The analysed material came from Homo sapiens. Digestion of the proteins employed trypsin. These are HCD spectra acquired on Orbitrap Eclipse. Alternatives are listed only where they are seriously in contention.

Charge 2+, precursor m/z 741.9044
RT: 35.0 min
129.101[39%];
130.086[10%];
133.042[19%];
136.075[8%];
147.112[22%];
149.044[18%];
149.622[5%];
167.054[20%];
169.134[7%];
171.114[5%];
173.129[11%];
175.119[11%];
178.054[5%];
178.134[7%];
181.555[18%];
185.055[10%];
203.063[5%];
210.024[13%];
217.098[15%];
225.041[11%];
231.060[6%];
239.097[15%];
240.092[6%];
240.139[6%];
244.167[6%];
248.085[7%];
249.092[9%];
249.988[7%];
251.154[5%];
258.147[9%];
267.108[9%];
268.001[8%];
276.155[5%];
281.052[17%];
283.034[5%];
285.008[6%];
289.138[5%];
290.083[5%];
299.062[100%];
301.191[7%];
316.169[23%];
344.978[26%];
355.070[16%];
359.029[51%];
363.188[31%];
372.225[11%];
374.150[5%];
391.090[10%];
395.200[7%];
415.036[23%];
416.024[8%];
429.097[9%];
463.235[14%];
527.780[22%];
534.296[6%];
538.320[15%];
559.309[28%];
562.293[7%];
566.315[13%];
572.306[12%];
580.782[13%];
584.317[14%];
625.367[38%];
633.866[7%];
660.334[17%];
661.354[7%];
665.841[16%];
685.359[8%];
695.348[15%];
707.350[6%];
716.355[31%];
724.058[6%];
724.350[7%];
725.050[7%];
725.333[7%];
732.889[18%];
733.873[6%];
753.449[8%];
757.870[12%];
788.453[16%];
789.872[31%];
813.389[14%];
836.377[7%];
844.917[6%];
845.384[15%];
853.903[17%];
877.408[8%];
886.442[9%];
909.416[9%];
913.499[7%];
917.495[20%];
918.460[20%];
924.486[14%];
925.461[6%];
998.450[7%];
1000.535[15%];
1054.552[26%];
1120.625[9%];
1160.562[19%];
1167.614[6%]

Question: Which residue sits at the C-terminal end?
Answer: Lysine (K)

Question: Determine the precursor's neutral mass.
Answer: 1481.794 Da, calculated as (m/z − 1.00728) × 2.

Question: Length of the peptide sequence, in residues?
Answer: 13 residues long.

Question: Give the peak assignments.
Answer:
- y1-H2O, 129.10
- y1-NH3, 130.09
- y1, 147.11
- b2, 217.10
- y2-H2O, 258.15
- y2, 276.16
- b3, 316.17
- y3, 363.19
- y9^2, 527.78
- a5, 538.32
- y5, 559.31
- b5, 566.32
- y10^2, 584.32
- y11^2, 633.87
- b12-NH3^2, 660.33
- y12^2, 685.36
- b6, 695.35
- p-H2O^2, 732.89
- y7, 788.45
- y8, 917.50
- b8, 924.49
- y9, 1054.55
- b10, 1120.63
- y10, 1167.61

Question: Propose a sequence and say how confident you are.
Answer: {"LCVLHEKTPVSEK": "99%"}

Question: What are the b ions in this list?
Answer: b2, b3, b5, b6, b8 and b10.

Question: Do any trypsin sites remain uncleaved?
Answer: After K7; 1 in total.

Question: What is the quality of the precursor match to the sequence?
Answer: theoretical_mz=741.9029; error=+2.1 ppm.